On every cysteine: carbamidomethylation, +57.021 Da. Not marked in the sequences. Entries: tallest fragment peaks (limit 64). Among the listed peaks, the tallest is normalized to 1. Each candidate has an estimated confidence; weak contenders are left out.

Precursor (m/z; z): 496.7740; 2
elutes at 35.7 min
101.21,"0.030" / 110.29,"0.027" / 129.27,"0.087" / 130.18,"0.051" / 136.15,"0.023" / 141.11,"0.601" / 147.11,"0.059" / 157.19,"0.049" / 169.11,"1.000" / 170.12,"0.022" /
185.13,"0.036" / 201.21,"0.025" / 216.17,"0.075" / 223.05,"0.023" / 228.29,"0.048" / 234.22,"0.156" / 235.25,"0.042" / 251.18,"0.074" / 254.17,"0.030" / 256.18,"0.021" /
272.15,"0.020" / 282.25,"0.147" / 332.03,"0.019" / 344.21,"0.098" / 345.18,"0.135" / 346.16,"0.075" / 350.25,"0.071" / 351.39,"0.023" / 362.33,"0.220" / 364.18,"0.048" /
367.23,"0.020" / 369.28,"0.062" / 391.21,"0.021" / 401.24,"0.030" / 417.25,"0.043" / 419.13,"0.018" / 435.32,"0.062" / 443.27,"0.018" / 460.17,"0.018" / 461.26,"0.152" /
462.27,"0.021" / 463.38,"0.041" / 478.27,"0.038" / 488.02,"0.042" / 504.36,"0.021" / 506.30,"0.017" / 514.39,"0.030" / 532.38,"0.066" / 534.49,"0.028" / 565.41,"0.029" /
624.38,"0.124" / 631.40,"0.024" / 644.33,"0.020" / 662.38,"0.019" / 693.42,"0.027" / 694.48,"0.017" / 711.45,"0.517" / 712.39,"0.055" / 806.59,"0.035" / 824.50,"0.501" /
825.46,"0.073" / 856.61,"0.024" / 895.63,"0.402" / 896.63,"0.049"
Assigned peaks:
* 147.11 = y1+
* 234.22 = y2+
* 362.33 = y3+
* 461.26 = y4+
* 624.38 = y5+
* 711.45 = y6+
* 824.50 = y7+
* 895.63 = y8+
* 169.11 = b2+
* 282.25 = b3+
* 369.28 = b4+
* 532.38 = b5+
* 631.40 = b6+
* 129.27 = y1-H2O+
* 216.17 = y2-H2O+
* 344.21 = y3-H2O+
* 345.18 = y3-NH3+
* 693.42 = y6-H2O+
* 806.59 = y7-H2O+
* 514.39 = b5-H2O+
* 141.11 = a2+
* 254.17 = a3+
* 504.36 = a5+
* 136.15 = Y immonium
* 462.27 = y4+ isotope
* 712.39 = y6+ isotope
* 825.46 = y7+ isotope
* 896.63 = y8+ isotope
Assignment: PAISYVQSK
Posterior probability: 0.99
Other contenders: none found
Error: -0.4 ppm
Bonds covered: 8 of 8
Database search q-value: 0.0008

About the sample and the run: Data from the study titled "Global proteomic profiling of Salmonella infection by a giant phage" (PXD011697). Organism of origin: Salmonella phage SPN3US. Recorded for this sample: material: cells; medium: M9CA medium with glucose. Digested with trypsin. Acquisition instrument: Orbitrap Fusion Lumos. Fragment masses are of low resolution, good to about 0.5 m/z.